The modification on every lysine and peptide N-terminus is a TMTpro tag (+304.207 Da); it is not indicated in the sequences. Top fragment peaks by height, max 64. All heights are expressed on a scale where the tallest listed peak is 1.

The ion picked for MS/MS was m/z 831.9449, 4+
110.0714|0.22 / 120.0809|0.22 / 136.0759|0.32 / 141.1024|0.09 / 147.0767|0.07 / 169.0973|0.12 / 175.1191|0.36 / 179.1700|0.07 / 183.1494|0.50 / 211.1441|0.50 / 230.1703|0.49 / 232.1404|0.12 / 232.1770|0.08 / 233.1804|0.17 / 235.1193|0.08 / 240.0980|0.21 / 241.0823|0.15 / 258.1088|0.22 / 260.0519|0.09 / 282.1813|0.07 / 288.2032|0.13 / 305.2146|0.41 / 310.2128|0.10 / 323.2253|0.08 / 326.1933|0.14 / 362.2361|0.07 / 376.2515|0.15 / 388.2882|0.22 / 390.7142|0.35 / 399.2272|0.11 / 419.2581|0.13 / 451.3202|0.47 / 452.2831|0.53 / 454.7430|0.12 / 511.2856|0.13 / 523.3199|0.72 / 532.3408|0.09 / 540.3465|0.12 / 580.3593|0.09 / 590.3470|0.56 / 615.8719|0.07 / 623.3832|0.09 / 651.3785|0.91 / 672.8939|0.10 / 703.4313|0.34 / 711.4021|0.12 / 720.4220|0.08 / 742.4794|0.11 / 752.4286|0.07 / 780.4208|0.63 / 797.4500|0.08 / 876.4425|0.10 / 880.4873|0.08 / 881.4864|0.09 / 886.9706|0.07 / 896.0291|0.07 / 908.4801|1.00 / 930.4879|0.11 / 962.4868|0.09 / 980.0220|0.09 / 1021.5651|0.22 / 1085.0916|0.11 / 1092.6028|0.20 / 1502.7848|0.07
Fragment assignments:
* 451.3202 = y1
* 580.3593 = y2
* 711.4021 = y3
* 615.8719 = y5 2+
* 672.8939 = y6 2+
* 962.4868 = y11 2+
* 452.2831 = b1
* 523.3199 = b2
* 651.3785 = b3
* 780.4208 = b4
* 908.4801 = b5
* 1021.5651 = b6
* 1092.6028 = b7
* 930.4879 = y11-CH4SO 2+
* 623.3832 = a3
* 752.4286 = a4
* 880.4873 = a5
* 282.1813 = int IAP
* 310.2128 = int PLV
* 120.0809 = imm(F)
* 305.2146 = whole tag
* 881.4864 = a5 13C
Possible peptides:
* FAQEQIAPLVSTM[Oxidation]DENSKMEK (confidence 0.99)
Chemical formula: C126[13C]21H241N29[15N]6O46S2 | Theoretical neutral mass: 3323.7563 Da | Explained intensity: 46% | Cleavages seen: 13 of 20 | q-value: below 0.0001 | Source protein: Short/branched chain specific acyl-CoA dehydrogenase, mitochondrial (ACADSB, P45954)

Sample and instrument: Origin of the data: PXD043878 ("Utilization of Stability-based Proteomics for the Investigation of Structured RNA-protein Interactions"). This one is from Homo sapiens. Sample conditions: strain: LNCaP; material: nuclear lysate. Proteins were proteolysed with trypsin. Tandem mass spectra were obtained on Orbitrap Exploris 480 by means of HCD fragmentation.